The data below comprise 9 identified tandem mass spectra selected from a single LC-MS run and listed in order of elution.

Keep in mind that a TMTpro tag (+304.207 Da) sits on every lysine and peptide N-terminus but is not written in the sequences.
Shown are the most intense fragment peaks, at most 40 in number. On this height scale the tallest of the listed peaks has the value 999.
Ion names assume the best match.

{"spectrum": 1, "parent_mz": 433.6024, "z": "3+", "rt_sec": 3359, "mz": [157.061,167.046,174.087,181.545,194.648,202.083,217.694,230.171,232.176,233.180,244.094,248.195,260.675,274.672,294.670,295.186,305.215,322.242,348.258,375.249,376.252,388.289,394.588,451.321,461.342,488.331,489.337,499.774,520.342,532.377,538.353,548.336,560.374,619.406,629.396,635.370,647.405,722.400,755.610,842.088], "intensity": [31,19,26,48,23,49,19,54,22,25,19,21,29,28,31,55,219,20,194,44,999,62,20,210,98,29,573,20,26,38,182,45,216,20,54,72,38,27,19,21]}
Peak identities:
451.321,y(1)
538.353,y(2)
376.252,b(1)
489.337,b(2)
560.374,b(3)
647.405,b(4)
520.342,y(2)-H2O
260.675,y(2)-H2O²⁺
635.370,y(3)-NH3
722.400,y(4)-NH3
629.396,b(4)-H2O
348.258,a(1)
461.342,a(2)
532.377,a(3)
174.087,int. SN-CO
202.083,int. SN
305.215,whole tag
Suggested sequence: AIASNSK [almost certain]
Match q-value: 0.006
Residues whose order the peaks leave open: none

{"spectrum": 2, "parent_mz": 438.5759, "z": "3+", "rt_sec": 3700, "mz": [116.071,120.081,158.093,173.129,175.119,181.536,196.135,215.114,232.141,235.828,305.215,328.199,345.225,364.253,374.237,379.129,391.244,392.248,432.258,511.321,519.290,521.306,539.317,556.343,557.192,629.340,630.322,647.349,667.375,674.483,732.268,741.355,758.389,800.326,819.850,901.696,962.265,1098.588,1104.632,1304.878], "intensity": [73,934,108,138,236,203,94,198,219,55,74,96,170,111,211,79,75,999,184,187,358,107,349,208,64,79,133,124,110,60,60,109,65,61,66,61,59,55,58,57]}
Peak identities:
175.119,y(1)
232.141,y(2)
345.225,y(3)
432.258,y(4)
519.290,y(5)
647.349,y(6)
392.248,b(1)
539.317,b(2)
667.375,b(3)
158.093,y(1)-NH3
215.114,y(2)-NH3
328.199,y(3)-NH3
629.340,y(6)-H2O
630.322,y(6)-NH3
521.306,b(2)-H2O
364.253,a(1)
511.321,a(2)
120.081,immonium F
305.215,whole tag
Suggested sequence: SFQQSSLGR [almost certain]
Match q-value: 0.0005
Residues whose order the peaks leave open: none

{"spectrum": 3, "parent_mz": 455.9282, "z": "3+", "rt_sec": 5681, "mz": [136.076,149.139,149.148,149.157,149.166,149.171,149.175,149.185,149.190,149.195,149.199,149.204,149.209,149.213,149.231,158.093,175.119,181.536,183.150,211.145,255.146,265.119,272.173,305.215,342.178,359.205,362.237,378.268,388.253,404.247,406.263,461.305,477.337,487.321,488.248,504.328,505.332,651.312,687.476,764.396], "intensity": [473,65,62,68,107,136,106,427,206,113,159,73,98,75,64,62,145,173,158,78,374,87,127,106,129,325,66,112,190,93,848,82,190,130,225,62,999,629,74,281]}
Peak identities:
175.119,y(1)
272.173,y(2)
359.205,y(3)
488.248,y(4)
651.312,y(5)
764.396,y(6)
406.263,b(1)
505.332,b(2)
158.093,y(1)-NH3
255.146,y(2)-NH3
342.178,y(3)-NH3
487.321,b(2)-H2O
378.268,a(1)
477.337,a(2)
183.150,int. PL-CO
211.145,int. PL
136.076,immonium Y
305.215,whole tag
Suggested sequence: TVPLYESPR [almost certain]
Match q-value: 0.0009
Residues whose order the peaks leave open: none

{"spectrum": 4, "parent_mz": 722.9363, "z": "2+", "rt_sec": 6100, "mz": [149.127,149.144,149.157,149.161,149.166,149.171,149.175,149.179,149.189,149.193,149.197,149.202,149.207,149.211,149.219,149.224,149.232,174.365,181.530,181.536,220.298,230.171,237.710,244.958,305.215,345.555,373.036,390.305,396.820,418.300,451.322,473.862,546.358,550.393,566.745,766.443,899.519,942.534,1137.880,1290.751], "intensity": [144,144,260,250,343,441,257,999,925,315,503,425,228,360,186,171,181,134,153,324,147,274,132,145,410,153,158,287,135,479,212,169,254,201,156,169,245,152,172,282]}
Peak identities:
451.322,y(1)
550.393,y(2)
899.519,y(5)
418.300,b(1)
546.358,b(2)
766.443,b(4)
390.305,a(1)
305.215,whole tag
Suggested sequence: IQGYEVK [almost certain]
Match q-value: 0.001
Residues whose order the peaks leave open: G3-Y4

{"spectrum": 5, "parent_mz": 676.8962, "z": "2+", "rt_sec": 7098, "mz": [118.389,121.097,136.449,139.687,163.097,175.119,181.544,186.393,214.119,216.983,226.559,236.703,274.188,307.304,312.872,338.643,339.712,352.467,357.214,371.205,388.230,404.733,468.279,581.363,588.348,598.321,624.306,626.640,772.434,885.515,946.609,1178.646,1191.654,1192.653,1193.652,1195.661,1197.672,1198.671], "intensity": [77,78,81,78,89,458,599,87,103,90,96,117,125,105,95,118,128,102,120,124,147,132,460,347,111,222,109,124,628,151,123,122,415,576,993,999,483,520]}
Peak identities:
175.119,y(1)
274.188,y(2)
388.230,y(3)
588.348,y(5)
772.434,y(7)
885.515,y(8)
468.279,b(1)
581.363,b(2)
371.205,y(3)-NH3
598.321,int. PSSLNV
Suggested sequence: YIPSSLNVR [almost certain]
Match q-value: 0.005
Residues whose order the peaks leave open: P3-S4, S5-L6

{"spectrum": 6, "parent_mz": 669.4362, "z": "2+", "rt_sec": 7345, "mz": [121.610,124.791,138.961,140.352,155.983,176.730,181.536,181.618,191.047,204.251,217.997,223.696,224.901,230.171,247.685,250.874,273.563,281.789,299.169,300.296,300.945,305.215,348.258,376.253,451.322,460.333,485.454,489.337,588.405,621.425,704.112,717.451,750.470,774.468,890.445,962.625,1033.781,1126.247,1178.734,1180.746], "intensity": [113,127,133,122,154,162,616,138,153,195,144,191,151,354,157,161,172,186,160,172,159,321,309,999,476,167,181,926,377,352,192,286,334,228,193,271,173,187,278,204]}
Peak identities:
451.322,y(1)
621.425,y(3)
750.470,y(4)
962.625,y(6)
376.253,b(1)
489.337,b(2)
588.405,b(3)
717.451,b(4)
774.468,b(5)
348.258,a(1)
305.215,whole tag
Suggested sequence: ALVEGIK [almost certain]
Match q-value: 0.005
Residues whose order the peaks leave open: none

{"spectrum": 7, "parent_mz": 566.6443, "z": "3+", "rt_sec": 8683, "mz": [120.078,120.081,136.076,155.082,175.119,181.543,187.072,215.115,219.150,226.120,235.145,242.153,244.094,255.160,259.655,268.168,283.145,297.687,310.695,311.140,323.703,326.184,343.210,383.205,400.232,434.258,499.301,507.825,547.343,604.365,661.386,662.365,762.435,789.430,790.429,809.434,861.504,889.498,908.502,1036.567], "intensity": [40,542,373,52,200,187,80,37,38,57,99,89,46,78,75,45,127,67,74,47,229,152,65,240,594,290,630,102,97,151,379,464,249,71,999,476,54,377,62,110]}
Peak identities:
175.119,y(1)
343.210,y(3)
400.232,y(4)
499.301,y(5)
662.365,y(6)
809.434,y(7)
908.502,y(8)
434.258,b(1)
547.343,b(2)
604.365,b(3)
661.386,b(4)
790.429,b(5)
889.498,b(6)
1036.567,b(7)
326.184,y(3)-NH3
383.205,y(4)-NH3
762.435,a(5)
861.504,a(6)
155.082,int. GP
187.072,int. GE
226.120,int. GPA
244.094,int. GGE
283.145,int. FY-CO
311.140,int. FY
120.081,immonium F
136.076,immonium Y
Suggested sequence: ELGGEVFYVGPAR [almost certain]
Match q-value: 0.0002
Residues whose order the peaks leave open: P11-A12

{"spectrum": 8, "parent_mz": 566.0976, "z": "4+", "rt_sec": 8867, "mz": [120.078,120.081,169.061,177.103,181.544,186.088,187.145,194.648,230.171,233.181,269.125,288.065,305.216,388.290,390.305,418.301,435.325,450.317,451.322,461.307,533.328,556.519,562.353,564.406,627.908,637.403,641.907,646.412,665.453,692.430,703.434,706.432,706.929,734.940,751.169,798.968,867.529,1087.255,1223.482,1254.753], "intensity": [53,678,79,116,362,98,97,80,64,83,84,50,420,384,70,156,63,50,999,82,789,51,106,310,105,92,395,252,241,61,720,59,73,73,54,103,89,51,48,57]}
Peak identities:
451.322,y(1)
564.406,y(2)
665.453,y(3)
418.301,b(1)
533.328,b(2)
646.412,b(3)
703.434,b(4)
641.907,b(6)²⁺
706.432,b(7)²⁺
734.940,b(8)²⁺
798.968,b(9)²⁺
390.305,a(1)
186.088,int. GQ
562.353,int. KE
637.403,int. GFK
120.081,immonium F
305.216,whole tag
706.929,b(7)²⁺ isotope
Suggested sequence: LDLGFKEGQTIK [almost certain]
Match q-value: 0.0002
Residues whose order the peaks leave open: F5-K6

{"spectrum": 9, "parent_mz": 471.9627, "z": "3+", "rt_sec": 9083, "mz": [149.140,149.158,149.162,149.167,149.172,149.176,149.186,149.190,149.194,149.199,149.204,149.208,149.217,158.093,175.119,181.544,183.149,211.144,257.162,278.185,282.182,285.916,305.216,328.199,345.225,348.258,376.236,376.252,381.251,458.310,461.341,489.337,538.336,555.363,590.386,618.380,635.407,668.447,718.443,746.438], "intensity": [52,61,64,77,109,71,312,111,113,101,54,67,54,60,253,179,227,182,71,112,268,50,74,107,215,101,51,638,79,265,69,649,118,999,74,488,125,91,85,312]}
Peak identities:
175.119,y(1)
345.225,y(3)
458.310,y(4)
555.363,y(5)
278.185,y(5)²⁺
668.447,y(6)
376.252,b(1)
489.337,b(2)
618.380,b(3)
746.438,b(4)
158.093,y(1)-NH3
257.162,y(2)-NH3
328.199,y(3)-NH3
538.336,y(5)-NH3
348.258,a(1)
461.341,a(2)
590.386,a(3)
718.443,a(4)
183.149,int. LP-CO
211.144,int. LP
282.182,int. PLA
381.251,int. PLAV
305.216,whole tag
Suggested sequence: ALEQLPLAVR [almost certain]
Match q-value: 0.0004
Residues whose order the peaks leave open: A8-V9

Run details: Species of origin: Mus musculus. Recorded for this sample: strain: Ts65Dn x B6C3F1 offspring; material: cerebral cortex synaptic fraction; extract: Triton-insoluble synaptic fraction. Protease for the digest: trypsin. For these measurements the instrument was Orbitrap Fusion.